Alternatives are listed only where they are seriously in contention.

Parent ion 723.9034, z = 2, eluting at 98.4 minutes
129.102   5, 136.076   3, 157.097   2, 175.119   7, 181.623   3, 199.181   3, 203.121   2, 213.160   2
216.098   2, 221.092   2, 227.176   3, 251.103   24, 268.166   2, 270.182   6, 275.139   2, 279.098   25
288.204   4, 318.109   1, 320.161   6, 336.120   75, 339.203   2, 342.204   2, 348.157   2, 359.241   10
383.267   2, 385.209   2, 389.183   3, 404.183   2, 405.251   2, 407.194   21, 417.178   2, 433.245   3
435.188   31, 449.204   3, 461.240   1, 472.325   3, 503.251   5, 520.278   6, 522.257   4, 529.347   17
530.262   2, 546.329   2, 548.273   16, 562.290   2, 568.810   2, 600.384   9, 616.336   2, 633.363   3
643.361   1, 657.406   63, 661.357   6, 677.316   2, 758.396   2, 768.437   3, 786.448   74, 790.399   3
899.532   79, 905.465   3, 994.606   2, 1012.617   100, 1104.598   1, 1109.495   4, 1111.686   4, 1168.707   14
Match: DYGVLLEGAGIALR
P(correct): 0.99
Chemical formula: C65H107N17O20
Error: +3.1 ppm
Explained intensity: 92%
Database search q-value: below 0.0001
Protein match: Thioredoxin-dependent peroxide reductase, mitochondrial (Prdx3, G3H7R4)
Species: Cricetulus griseus
Precursor neutral mass: 1445.792 Da
Residues whose order the peaks leave open: D1-Y2
Labelled peaks:
mz,ion
175.119,y1
288.204,y2
359.241,y3
472.325,y4
529.347,y5
600.384,y6
657.406,y7
786.448,y8
899.532,y9
1012.617,y10
1111.686,y11
1168.707,y12
279.098,b2
336.120,b3
435.188,b4
548.273,b5
661.357,b6
790.399,b7
768.437,y8-H2O
994.606,y10-H2O
318.109,b3-H2O
417.178,b4-H2O
530.262,b5-H2O
251.103,a2
407.194,a4
520.278,a5
633.363,a6
129.102,int GV-CO
157.097,int GV
199.181,int LL-CO
213.160,int VL
221.092,int YG
227.176,int LL
270.182,int GVL
320.161,int YGV
383.267,int GVLL
433.245,int YGVL
136.076,immonium Y

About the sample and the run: Source organism: Cricetulus griseus. Conditions of this sample: strain: CHO-K1GS (non-antibody producing); material: cell pellet; medium: CD FortiCHO with 4 mM L-glutamine; treatment: cycloheximide before harvest; dose: 100 µg/ml for 5 min; time: 96 h (exponential phase). enzyme=trypsin. Which instrument and fragmentation? Orbitrap Eclipse and HCD.